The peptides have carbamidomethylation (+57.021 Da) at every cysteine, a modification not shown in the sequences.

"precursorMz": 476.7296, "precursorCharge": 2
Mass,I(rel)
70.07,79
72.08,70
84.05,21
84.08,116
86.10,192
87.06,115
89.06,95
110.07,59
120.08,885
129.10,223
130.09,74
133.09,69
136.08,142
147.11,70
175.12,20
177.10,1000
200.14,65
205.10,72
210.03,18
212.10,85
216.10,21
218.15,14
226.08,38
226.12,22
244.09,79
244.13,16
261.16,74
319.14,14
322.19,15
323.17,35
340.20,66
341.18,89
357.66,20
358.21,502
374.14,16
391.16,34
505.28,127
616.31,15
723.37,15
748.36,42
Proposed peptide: GFNEFPNK
Posterior probability: 99%
PTMs: none
Monoisotopic mass: 951.4450 Da
Error: -0.4 ppm
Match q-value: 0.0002
Measured neutral mass: 951.445 Da
Stretches of unproven order: G1-F2
Assignments:
- 177.10: a2
- 120.08: immonium F
- 358.21: y3
- 129.10: y1-H2O
- 505.28: y4
- 84.08: immonium K-NH3
- 87.06: immonium N
- 341.18: y3-NH3
- 212.10: int(PN)
- 70.07: immonium P
- 244.09: int(NE)
- 261.16: y2
- 130.09: y1-NH3
- 205.10: b2
- 147.11: y1
- 340.20: y3-H2O
- 748.36: y6
- 226.08: int(NE-H2O)
- 391.16: int(FNE)
- 84.05: immonium E-H2O
- 216.10: int(NE-CO)
- 244.13: y2-NH3
- 616.31: y5-H2O
- 319.14: b3

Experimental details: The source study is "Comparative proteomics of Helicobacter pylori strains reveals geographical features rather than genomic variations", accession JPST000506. Sample conditions: organism: Helicobacter pylori. Enzyme: trypsin.